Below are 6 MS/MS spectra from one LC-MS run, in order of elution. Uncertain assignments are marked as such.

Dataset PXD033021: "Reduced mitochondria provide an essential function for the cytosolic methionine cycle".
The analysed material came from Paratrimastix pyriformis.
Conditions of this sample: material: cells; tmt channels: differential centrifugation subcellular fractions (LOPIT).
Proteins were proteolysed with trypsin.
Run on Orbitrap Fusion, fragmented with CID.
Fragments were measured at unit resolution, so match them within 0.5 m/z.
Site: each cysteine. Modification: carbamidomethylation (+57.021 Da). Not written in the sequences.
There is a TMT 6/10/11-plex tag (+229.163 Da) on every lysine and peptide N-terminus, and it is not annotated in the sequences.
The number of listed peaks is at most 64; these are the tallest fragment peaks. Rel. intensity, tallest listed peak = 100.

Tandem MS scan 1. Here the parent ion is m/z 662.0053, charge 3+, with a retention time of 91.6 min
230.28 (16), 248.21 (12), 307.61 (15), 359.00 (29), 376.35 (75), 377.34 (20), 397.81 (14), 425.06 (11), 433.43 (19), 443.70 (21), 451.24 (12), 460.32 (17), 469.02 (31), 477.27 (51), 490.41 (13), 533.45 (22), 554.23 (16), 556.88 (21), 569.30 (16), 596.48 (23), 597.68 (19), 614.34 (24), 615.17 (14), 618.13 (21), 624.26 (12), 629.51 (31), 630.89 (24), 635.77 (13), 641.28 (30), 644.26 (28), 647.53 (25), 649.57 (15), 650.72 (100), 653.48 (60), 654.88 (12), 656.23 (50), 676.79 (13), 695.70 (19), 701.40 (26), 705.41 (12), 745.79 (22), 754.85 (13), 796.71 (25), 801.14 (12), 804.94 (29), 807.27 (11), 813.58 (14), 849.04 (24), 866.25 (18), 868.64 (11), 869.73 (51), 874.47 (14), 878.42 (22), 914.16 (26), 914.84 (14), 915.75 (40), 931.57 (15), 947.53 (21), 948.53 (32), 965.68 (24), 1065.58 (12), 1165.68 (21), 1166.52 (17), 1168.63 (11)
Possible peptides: {"CFEQAAEAFSHTK": "very high, 99%"}
Labelled peaks:
ion	m/z
y1+	376.35
y1+ isotope	377.34
y9+++ or b4++	397.81
y6++ or y2-NH3+	460.32
b6++	469.02
y2+	477.27
b7++	533.45
y3+	614.34
parent-H2O+++	656.23
y4+	701.40
b12++	804.94
b7+	1065.58

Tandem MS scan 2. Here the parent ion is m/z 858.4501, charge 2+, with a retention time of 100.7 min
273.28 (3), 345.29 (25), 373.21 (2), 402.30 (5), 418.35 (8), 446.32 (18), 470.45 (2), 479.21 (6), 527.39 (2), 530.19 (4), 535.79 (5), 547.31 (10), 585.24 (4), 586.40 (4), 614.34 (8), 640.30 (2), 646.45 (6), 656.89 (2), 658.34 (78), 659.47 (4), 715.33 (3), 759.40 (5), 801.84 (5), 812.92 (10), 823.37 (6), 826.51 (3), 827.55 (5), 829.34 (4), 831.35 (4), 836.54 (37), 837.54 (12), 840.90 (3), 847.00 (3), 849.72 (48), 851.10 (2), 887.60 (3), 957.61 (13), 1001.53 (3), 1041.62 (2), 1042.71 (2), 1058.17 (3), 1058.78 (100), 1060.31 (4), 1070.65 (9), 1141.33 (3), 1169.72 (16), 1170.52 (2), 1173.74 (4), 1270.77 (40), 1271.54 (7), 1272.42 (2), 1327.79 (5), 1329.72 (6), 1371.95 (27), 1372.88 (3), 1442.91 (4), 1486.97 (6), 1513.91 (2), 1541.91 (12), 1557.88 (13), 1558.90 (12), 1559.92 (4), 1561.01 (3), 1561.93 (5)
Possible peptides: {"DTPDGNQLVCLVR": "very high, 99%"}
Labelled peaks:
ion	m/z
b1+	345.29
a2+	418.35
b2+	446.32
y4+	547.31
b4-H2O+	640.30
y5+	646.45
b4+	658.34
b4+ isotope	659.47
b5+	715.33
parent-H2O++	849.72
y7+	887.60
b7+	957.61
y8+	1001.53
y9-NH3+	1041.62
y9+	1058.78
b8+	1070.65
b9+	1169.72
b9+ isotope	1170.52
y10+	1173.74
y11+	1270.77
b10+	1329.72
y12+	1371.95
y12+ isotope	1372.88
b11+	1442.91
a12+	1513.91
b12+	1541.91

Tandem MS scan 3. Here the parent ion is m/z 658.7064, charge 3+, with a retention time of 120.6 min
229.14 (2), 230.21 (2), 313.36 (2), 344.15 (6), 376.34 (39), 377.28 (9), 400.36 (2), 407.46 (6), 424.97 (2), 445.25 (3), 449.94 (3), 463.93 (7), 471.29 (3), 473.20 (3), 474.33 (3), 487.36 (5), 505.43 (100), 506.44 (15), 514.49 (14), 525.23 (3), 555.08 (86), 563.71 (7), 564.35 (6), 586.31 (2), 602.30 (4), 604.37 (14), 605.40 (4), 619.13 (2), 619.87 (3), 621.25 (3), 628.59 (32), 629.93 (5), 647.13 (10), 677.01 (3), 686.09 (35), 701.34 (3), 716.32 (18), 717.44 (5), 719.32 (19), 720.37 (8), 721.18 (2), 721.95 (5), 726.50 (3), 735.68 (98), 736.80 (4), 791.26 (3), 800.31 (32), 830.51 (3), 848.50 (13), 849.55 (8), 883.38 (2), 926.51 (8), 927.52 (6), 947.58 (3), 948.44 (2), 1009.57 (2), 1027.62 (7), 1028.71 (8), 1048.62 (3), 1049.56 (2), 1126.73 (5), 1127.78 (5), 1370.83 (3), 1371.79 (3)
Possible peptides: {"GLAMNPLTVEDVEK": "very high, 99%"}
Labelled peaks:
ion	m/z
y1+	376.34
y1+ isotope	377.28
b2+	400.36
b7++	463.93
b3+	471.29
y6++	474.33
y2-H2O+	487.36
y2+ or b8-H2O++	505.43
b8++	514.49
b9-H2O++	555.08
b4+	602.30
y3+	604.37
y3+ isotope	605.40
b10++	628.59
y9++	629.93
b11-H2O++	677.01
b11++	686.09
y4-H2O+	701.34
b5+	716.32
b5+ isotope	717.44
y4+	719.32
y4+ isotope	720.37
b12-H2O++	726.50
b12++	735.68
b13++	800.31
y5-H2O+	830.51
y5+	848.50
y5+ isotope	849.55
b7+	926.51
b7+ isotope	927.52
y6+	947.58
y6+ isotope	948.44
b8-H2O+	1009.57
b8+	1027.62
y7+	1048.62
y7+ isotope	1049.56
b9+	1126.73
b11+	1370.83
b11+ isotope	1371.79

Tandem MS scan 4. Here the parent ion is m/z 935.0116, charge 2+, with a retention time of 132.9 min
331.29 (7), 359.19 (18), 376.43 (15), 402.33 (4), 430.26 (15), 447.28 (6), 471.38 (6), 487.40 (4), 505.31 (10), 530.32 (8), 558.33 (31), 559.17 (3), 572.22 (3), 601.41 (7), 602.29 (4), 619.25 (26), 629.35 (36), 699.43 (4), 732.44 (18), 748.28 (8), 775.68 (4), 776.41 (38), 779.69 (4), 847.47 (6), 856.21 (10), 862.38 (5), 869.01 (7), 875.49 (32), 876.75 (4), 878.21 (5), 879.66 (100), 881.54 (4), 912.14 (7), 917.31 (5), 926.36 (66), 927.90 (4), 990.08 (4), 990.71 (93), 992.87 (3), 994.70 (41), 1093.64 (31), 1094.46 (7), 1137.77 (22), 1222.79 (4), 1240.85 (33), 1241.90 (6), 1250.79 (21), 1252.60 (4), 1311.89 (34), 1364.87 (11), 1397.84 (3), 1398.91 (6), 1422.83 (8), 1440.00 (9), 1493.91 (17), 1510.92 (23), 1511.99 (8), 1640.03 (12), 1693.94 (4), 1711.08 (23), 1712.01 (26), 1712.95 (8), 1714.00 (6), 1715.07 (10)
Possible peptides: {"EAQAFVDFLNEK": "very high, 99%"}
Labelled peaks:
ion	m/z
a1+	331.29
b1+	359.19
y1+	376.43
a2+	402.33
b2+	430.26
y2-H2O+	487.40
y2+	505.31
a3+	530.32
b3+	558.33
b3+ isotope	559.17
y3+	619.25
b4+	629.35
y4+	732.44
b5+	776.41
b6+	875.49
y5+	879.66
parent-H2O++	926.36
b7+	990.71
y6+	994.70
y7+	1093.64
y7+ isotope	1094.46
b8+	1137.77
y8+	1240.85
y8+ isotope	1241.90
b9+	1250.79
y9+	1311.89
b10+	1364.87
y10-NH3+	1422.83
y10+	1440.00
b11+	1493.91
y11+	1510.92
y11+ isotope	1511.99

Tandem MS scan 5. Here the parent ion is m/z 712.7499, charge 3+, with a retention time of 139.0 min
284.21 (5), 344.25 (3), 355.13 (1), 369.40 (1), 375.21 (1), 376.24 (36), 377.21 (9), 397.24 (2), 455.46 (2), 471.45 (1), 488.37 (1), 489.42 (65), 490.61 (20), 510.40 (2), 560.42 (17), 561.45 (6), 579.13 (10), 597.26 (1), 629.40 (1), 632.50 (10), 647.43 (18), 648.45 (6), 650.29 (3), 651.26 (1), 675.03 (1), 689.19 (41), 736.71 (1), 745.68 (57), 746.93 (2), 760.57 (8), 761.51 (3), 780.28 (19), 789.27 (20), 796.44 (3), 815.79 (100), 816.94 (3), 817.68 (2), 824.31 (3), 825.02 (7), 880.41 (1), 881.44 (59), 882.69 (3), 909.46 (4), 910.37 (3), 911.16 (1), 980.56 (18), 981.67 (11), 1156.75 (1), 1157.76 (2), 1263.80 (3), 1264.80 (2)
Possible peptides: {"NPPEEIAPADIISAIK": "very high, 99%"}
Labelled peaks:
ion	m/z
b1+	344.25
y1+	376.24
y1+ isotope	377.21
y2+	489.42
y2+ isotope	490.61
y3+	560.42
y3+ isotope	561.45
y9++	579.13
b10++	632.50
y4+	647.43
y4+ isotope	648.45
b4-NH3+	650.29
b4-NH3+ isotope	651.26
b11++	689.19
b12++	745.68
y5+	760.57
y5+ isotope	761.51
b13++	789.27
b5+	796.44
b14-H2O++	815.79
b15++	881.44
b6+	909.46
b6+ isotope	910.37
b7+	980.56
b7+ isotope	981.67
y9+	1156.75
b10+	1263.80
b10+ isotope	1264.80

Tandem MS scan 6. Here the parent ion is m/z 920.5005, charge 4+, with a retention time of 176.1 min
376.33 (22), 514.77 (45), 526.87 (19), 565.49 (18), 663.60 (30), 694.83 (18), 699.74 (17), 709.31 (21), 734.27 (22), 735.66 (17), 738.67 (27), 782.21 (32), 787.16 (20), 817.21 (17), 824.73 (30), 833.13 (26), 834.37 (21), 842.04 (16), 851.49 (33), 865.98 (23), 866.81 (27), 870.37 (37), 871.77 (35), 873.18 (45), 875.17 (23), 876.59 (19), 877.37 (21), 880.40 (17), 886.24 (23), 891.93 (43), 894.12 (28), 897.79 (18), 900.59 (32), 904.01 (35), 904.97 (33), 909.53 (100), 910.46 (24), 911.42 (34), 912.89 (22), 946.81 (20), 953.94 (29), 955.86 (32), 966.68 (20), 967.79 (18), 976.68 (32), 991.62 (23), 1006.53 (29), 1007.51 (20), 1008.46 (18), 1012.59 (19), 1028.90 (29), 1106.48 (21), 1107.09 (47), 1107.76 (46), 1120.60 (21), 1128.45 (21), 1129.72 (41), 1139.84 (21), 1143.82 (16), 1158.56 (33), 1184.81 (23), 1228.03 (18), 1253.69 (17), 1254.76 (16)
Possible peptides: {"VM(ox)TPILGATPVAAPVVEGPNAETVLPLLTEM(ox)MR": "low, 50%", "VM(ox)TPILGATPVAAPVVEGPNAETVLPLLTEMM(ox)R": "low, 40%"}
These differ only in where the modification sits.
Labelled peaks, assuming the first:
ion	m/z
y15++	865.98
b16-H2O++	873.18
b6+	900.59
y7+	909.53
y7+ isotope	910.46
b17++	946.81
y8+	1006.53
y8+ isotope	1007.51
b9+	1129.72